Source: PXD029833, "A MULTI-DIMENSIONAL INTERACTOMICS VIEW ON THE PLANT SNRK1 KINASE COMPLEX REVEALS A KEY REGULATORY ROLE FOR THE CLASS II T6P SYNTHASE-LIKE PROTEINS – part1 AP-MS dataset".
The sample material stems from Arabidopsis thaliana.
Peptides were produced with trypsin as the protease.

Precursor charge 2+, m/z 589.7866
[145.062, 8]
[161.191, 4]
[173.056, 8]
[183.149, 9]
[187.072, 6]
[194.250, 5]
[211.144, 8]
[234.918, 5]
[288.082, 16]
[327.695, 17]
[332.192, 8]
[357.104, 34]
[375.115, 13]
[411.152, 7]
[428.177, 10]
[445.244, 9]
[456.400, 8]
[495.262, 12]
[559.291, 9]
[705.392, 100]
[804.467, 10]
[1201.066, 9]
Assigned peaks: 332.192: y3 +ANK | 495.262: y4 +Y | 705.392: y6 +PL | 804.467: y7 +V | 173.056: b2 +DG | 288.082: b3 +D | 375.115: b4 +S | 357.104: b4-H2O | 145.062: a2 | 183.149: internal PL-CO | 211.144: internal PL | 445.244: internal PLYA | 559.291: internal PLYAN
Leading candidate: DGDSVPLYANK
Posterior probability: 99%
Formula: C51H79N13O19 | Calculated mass: 1177.5615 Da | Backbone bonds with an ion: 6 of 10 | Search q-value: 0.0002 | Neutral mass: 1177.559 Da | Residues whose order the peaks leave open: D1-G2, P6-L7, A9-K11